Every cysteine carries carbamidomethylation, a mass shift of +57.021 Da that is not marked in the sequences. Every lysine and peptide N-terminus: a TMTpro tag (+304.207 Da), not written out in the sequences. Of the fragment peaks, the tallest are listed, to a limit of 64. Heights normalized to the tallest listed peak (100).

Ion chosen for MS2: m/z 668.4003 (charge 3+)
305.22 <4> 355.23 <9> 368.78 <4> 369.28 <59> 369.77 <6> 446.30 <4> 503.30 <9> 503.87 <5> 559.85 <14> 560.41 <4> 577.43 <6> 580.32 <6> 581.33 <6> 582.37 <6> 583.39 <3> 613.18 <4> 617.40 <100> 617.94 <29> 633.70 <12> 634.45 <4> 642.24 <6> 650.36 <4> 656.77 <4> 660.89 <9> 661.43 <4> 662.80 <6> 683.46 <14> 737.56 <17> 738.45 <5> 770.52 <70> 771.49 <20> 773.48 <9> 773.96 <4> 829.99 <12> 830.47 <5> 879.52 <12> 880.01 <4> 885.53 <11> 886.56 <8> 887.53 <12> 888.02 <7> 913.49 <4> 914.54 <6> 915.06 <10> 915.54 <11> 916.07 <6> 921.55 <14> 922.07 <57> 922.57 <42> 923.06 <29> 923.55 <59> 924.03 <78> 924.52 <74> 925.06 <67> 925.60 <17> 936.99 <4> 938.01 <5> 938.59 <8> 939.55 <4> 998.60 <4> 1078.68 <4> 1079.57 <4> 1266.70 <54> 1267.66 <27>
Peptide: KPGNLDSPGALVAR (0.99)
Modified residues: only the fixed ones
Monoisotopic mass: 2002.1821 Da
Precursor mass error: -1.5 ppm
Explained intensity: 42%
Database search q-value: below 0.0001
Organism: Streptomyces formicae
Assigned peaks:
369.28	b1++
446.30	b3++
503.30	b4++
559.85	b5++
617.40	b6++
633.70	y13++
660.89	b7++
683.46	y7
737.56	b1
738.45	b1 isotope
770.52	y8
771.49	y8 isotope
773.48	b10++
829.99	b11++
879.52	b12++
885.53	y9
915.54	b13++
998.60	y10
1266.70	y13
1267.66	y13 isotope

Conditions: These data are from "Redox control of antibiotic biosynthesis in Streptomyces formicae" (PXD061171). Sample organism: Streptomyces formicae. The sample: material: whole-cell biomass; medium: SFM agar; time: 5 days growth. The sample was digested using trypsin. Spectra were acquired by CID fragmentation; the instrument was Orbitrap Eclipse. Fragment masses are of low resolution, good to about 0.5 m/z.